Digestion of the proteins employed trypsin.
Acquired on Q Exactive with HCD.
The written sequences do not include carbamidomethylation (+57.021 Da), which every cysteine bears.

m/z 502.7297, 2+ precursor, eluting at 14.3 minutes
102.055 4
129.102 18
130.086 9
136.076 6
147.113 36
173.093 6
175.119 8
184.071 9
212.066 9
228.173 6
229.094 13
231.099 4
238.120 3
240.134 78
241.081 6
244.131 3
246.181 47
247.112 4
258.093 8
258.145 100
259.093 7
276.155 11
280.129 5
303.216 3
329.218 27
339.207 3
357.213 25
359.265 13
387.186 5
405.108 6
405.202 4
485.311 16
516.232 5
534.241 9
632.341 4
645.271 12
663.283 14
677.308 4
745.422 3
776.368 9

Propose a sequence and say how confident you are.
NNIEEEEK [secure]

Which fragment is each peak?
m/z 258.145: y2-H2O
m/z 147.113: y1
m/z 129.102: y1-H2O
m/z 663.283: y5
m/z 229.094: b2
m/z 645.271: y5-H2O
m/z 276.155: y2
m/z 776.368: y6
m/z 212.066: b2-NH3
m/z 534.241: y4
m/z 130.086: y1-NH3
m/z 259.093: internal EE
m/z 241.081: internal EE-H2O
m/z 387.186: y3-H2O
m/z 516.232: y4-H2O
m/z 405.202: y3
m/z 231.099: internal EE-CO
m/z 102.055: immonium E

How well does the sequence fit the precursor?
Calculated m/z: 502.7302; error: -1.0 ppm.

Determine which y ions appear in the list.
y1, y2, y3, y4, y5 and y6.

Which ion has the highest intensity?
Identity of m/z 258.145: y2-H2O - the last 2 residues (EK), charge 1+ after loss of water.

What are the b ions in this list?
b2.